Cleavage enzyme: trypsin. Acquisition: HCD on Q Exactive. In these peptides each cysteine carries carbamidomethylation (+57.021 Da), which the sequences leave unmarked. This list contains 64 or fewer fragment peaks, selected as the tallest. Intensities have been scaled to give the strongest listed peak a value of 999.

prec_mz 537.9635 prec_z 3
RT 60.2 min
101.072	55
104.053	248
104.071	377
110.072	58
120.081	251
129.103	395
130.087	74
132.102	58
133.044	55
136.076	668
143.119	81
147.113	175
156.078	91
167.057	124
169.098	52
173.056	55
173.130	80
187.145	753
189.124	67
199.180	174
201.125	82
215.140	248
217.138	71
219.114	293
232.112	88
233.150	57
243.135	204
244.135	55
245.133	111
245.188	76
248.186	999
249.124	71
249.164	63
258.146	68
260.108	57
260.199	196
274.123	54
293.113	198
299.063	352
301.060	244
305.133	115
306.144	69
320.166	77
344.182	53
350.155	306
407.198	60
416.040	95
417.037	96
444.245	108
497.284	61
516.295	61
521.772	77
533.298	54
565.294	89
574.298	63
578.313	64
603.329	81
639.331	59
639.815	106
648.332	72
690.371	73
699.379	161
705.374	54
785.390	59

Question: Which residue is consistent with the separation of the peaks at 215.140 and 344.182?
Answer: Gap 129.042: glutamate (E), residue mass 129.043.

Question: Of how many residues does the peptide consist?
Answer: It contains 14 residues.

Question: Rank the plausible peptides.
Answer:
- TLELIKEHGFPAEK (firm, 99%)

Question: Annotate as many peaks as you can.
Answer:
110.072 → imm(H)
120.081 → imm(F)
129.103 → y1-H2O
130.087 → y1-NH3
147.113 → y1
187.145 → a2
215.140 → b2
258.146 → y2-H2O
344.182 → b3
444.245 → y4
521.772 → y9++
578.313 → y10++
648.332 → y6
690.371 → y12-H2O++
699.379 → y12++
785.390 → y7

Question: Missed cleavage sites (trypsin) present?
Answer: 1, after K6.